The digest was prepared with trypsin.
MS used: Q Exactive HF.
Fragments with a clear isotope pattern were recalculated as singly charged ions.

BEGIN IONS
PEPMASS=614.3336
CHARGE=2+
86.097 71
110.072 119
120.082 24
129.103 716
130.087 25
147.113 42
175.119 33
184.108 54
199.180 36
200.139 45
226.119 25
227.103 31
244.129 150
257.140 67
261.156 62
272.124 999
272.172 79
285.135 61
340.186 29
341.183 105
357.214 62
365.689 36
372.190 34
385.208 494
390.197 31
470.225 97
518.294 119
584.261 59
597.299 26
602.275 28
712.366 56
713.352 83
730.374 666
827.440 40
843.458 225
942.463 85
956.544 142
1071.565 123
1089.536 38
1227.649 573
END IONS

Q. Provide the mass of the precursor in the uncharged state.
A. Result 1226.653 Da; calc: (m/z − 1.00728) × 2.

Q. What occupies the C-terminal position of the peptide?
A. Lysine (K)

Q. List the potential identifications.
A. [+57.0215]-VDIIPDKENK
Match confidence: 0.90
Close rivals: none close

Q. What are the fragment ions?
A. imm. L/I 86.097 | a1 129.103 | y1-NH3 130.087 | y1 147.113 | a2 244.129 | y2 261.156 | b2 272.124 | PDK internal 341.183 | a3 357.214 | y6²⁺ 365.689 | y3-H2O 372.190 | b3 385.208 | y3 390.197 | PDKE internal 470.225 | y4 518.294 | y6-H2O 712.366 | y6-NH3 713.352 | y6 730.374 | y7 843.458 | y8 956.544 | y9 1071.565

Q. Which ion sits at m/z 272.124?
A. m/z: 272.124 | Ion: b2 | Description: the first 2 residues (VD), charge 1+

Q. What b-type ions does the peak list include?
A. b2 and b3.

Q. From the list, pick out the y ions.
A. y1, y2, y3, y4, y6, y7, y8 and y9.

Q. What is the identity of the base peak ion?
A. m/z 272.124 corresponds to b2, i.e. the first 2 residues (VD), charge 1+.